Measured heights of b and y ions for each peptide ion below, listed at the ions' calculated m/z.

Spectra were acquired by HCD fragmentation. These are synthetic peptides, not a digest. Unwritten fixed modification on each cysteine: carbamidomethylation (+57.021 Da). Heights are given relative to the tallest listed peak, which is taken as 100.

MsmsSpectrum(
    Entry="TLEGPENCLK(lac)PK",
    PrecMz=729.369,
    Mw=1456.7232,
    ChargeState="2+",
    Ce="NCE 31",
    peaks=[(147.113,51,"y1"),(215.139,100,"b2"),(244.166,93,"y2"),(444.282,80,"y3"),(557.366,4,"y4"),(557.782,39,"y9²⁺"),(678.845,2,"y11²⁺"),(741.341,3,"b7"),(1014.456,1,"b9"),(1114.556,14,"y9")]
)

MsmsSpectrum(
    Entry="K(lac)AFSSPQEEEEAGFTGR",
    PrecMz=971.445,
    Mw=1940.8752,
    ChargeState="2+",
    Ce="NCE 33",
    peaks=[(175.119,7,"y1"),(232.140,7,"y2"),(272.160,47,"b2"),(333.188,9,"y3"),(419.229,53,"b3"),(506.261,3,"b4"),(537.278,13,"y5"),(593.293,3,"b5"),(608.315,21,"y6"),(675.302,11,"y12²⁺"),(718.818,3,"y13²⁺"),(737.358,13,"y7"),(866.400,15,"y8"),(995.443,15,"y9"),(1076.490,2,"b9"),(1124.485,16,"y10"),(1252.544,5,"y11"),(1349.597,100,"y12"),(1436.629,30,"y13"),(1523.661,25,"y14"),(1670.729,16,"y15"),(1741.766,5,"y16")]
)

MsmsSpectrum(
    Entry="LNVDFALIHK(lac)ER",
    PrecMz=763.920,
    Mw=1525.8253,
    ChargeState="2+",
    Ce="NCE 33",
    peaks=[(175.119,24,"y1"),(228.134,100,"b2"),(304.162,11,"y2"),(327.203,13,"b3"),(434.256,7,"y6²⁺"),(442.230,11,"b4"),(469.775,6,"y7²⁺"),(504.278,28,"y3"),(543.309,10,"y8²⁺"),(589.298,5,"b5"),(600.822,7,"y9²⁺"),(641.337,83,"y4"),(650.356,6,"y10²⁺"),(660.335,9,"b6"),(707.378,8,"y11²⁺"),(754.421,65,"y5"),(773.419,5,"b7"),(867.505,67,"y6"),(938.542,70,"y7"),(1085.610,58,"y8"),(1200.637,89,"y9"),(1299.706,32,"y10"),(1413.749,4,"y11")]
)

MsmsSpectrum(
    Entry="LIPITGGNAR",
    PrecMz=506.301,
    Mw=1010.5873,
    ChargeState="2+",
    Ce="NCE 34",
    peaks=[(175.119,23,"y1"),(227.175,6,"b2"),(393.217,15,"y8²⁺"),(417.220,2,"y4"),(474.242,17,"y5"),(575.290,100,"y6"),(688.374,20,"y7"),(766.446,1,"b8"),(785.426,50,"y8")]
)